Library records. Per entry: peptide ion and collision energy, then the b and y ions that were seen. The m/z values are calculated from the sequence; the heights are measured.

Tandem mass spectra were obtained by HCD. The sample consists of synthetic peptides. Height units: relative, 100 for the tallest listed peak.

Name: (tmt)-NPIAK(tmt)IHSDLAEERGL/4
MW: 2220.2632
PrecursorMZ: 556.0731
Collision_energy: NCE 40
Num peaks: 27
132.102 3 y1
189.123 3 y2
344.213 42 b1
345.224 10 y3
411.601 4 b7^3+
440.612 4 b8^3+
441.266 4 b2
474.267 17 y4
478.954 20 b9^3+
491.826 100 b5^2+
516.648 2 b10^3+
540.328 4 b11^3+
548.368 57 b6^2+
554.350 6 b3
563.778 1 y10^2+
583.342 2 b12^3+
603.310 11 y5
616.898 4 b7^2+
625.387 4 b4
660.414 2 b8^2+
674.347 28 y6
717.927 7 b9^2+
787.431 21 y7
834.468 2 y13^2+
902.458 10 y8
989.490 17 y9
1126.549 4 y10

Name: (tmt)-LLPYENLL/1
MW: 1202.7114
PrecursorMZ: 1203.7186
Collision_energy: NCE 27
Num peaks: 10
343.254 26 b1
456.338 100 b2
488.271 1 y4
553.391 3 b3
716.454 14 b4
748.388 37 y6
845.497 33 b5
861.472 18 y7
959.540 28 b6
1072.624 44 b7

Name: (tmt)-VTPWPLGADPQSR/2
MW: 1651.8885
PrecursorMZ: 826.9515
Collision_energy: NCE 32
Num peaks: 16
175.119 3 y1
329.239 17 b1
430.286 23 b2
487.262 100 y4
563.786 1 y10^2+
662.836 1 y12^2+
713.418 12 b4
730.348 2 y7
923.555 2 b6
940.485 11 y9
980.577 1 b7
1051.614 2 b8
1126.564 1 y10
1166.641 34 b9
1223.617 16 y11
1324.664 8 y12

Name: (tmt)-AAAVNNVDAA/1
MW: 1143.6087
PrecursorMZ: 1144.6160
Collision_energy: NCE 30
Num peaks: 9
301.207 27 b1
372.244 54 b2
443.282 100 b3
542.350 87 b4
656.393 60 b5
770.436 81 b6
869.504 42 b7
984.531 76 b8
1055.568 24 b9

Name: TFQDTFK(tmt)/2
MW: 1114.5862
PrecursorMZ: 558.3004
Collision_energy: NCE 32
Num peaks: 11
249.123 37 b2
376.276 100 y1
377.182 8 b3
434.242 10 y5^2+
492.209 6 b4
507.777 1 y6^2+
523.344 74 y2
593.257 2 b5
624.392 57 y3
739.419 66 y4
867.477 30 y5

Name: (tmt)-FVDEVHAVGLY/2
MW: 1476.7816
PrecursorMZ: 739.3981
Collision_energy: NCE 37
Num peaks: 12
182.081 3 y1
295.165 2 y2
377.239 4 b1
476.307 4 b2
478.756 100 b6^2+
514.274 36 b7^2+
563.808 4 b8^2+
591.334 16 b3
592.319 12 b9^2+
720.377 36 b4
819.445 66 b5
956.504 3 b6

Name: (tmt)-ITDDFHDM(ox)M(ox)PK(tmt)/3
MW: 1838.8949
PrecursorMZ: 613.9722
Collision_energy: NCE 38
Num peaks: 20
237.168 2 y2^2+
310.686 2 y3^2+
343.254 11 b1
376.276 19 y1
444.302 3 b2
473.328 99 y2
479.745 19 b6^2+
510.246 3 y6^2+
537.259 80 b7^2+
559.329 20 b3
583.780 3 y7^2+
610.776 16 b8^2+
620.364 4 y3
674.356 100 b4
684.294 1 b9^2+
767.399 2 y4
821.424 48 b5
882.426 2 y5
958.483 3 b6
1073.510 3 b7

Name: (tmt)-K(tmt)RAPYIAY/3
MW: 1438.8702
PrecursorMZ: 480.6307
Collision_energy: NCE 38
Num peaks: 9
182.081 58 y1
253.118 17 y2
372.268 8 b2^2+
407.787 5 b3^2+
456.313 7 b4^2+
537.845 100 b5^2+
594.387 32 b6^2+
629.905 10 b7^2+
1074.682 2 b5

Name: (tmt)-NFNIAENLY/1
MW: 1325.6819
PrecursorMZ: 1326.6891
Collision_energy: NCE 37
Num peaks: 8
344.213 34 b1
491.282 28 b2
605.324 100 b3
718.409 33 b4
789.446 23 b5
918.488 18 b6
1032.531 13 b7
1145.615 1 b8

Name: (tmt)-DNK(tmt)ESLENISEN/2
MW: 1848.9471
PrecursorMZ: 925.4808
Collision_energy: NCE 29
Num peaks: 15
345.197 12 b1
349.135 2 y3
573.332 10 b6^2+
637.853 33 b7^2+
694.875 100 b8^2+
751.417 38 b9^2+
794.933 18 b10^2+
816.498 1 b3
859.454 14 b11^2+
945.541 3 b4
1032.573 2 b5
1145.657 2 b6
1274.699 3 b7
1388.742 3 b8
1505.765 1 y11

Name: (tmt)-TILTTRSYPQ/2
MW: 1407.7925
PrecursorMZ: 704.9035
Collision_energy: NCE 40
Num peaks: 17
147.076 34 y1
244.129 100 y2
331.218 46 b1
407.193 6 y3
444.302 40 b2
458.295 17 b6^2+
501.811 10 b7^2+
557.386 36 b3
583.343 5 b8^2+
631.869 3 b9^2+
650.326 4 y5
658.434 19 b4
751.373 4 y6
759.481 10 b5
852.421 7 y7
965.505 14 y8
1078.589 11 y9